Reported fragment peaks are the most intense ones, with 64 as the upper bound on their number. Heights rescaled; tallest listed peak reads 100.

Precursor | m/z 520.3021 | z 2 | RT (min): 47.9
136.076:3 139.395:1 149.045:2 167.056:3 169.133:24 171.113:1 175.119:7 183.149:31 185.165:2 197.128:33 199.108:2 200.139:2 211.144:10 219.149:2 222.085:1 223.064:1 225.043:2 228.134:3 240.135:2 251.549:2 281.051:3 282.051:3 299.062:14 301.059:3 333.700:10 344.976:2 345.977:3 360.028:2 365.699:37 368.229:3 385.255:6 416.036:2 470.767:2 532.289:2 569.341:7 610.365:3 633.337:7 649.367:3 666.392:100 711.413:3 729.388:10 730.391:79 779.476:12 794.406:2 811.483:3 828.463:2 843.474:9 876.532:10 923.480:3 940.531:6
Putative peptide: VPIPTM(+15.99)PIR [0.99]
Elemental formula: C47H82N12O12S
Calculated mass: 1038.5896 Da
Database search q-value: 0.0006
Protein match: Titin (Ttn, A2ASS6)
Residues: 9830-9838
Precursor neutral mass: 1038.590 Da
Order not fixed by the main ion series: P7-I8
Assignments:
  175.119 y1+
  385.255 y3+
  532.289 y4+
  633.337 y5+
  730.391 y6+
  365.699 y6++
  843.474 y7+
  940.531 y8+
  470.767 y8++
  197.128 b2+
  368.229 y3-NH3+
  569.341 y5-CH4SO+
  666.392 y6-CH4SO+
  333.700 y6-CH4SO++
  779.476 y7-CH4SO+
  876.532 y8-CH4SO+
  169.133 a2+
  171.113 PT-CO internal
  183.149 PI-CO internal
  199.108 PT internal
  211.144 PI internal

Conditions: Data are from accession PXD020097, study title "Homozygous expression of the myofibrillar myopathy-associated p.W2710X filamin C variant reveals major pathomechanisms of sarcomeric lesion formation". The material is from Mus musculus. Protein cleavage by trypsin. Instrument used: Q Exactive.